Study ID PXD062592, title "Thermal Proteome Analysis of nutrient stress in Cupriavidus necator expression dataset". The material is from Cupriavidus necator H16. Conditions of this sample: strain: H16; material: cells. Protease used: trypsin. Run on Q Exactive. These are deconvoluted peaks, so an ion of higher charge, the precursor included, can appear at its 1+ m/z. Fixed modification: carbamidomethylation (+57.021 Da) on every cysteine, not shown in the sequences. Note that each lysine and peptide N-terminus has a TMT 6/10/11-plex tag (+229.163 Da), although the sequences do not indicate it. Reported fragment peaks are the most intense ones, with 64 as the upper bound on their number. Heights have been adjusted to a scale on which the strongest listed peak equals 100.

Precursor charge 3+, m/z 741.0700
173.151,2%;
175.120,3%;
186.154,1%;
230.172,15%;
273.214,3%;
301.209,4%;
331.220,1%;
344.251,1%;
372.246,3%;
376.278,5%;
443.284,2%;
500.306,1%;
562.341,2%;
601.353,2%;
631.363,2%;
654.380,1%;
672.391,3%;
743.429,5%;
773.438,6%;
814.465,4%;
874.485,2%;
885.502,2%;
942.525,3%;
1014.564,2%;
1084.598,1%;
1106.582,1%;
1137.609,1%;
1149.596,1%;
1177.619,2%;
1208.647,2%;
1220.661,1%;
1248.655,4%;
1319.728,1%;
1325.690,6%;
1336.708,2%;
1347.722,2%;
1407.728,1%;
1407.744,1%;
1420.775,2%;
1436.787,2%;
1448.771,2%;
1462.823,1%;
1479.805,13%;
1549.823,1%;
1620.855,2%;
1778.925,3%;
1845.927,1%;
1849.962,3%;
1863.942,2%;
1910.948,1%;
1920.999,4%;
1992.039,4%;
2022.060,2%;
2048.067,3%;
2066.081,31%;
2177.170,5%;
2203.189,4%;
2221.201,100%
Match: no reliable match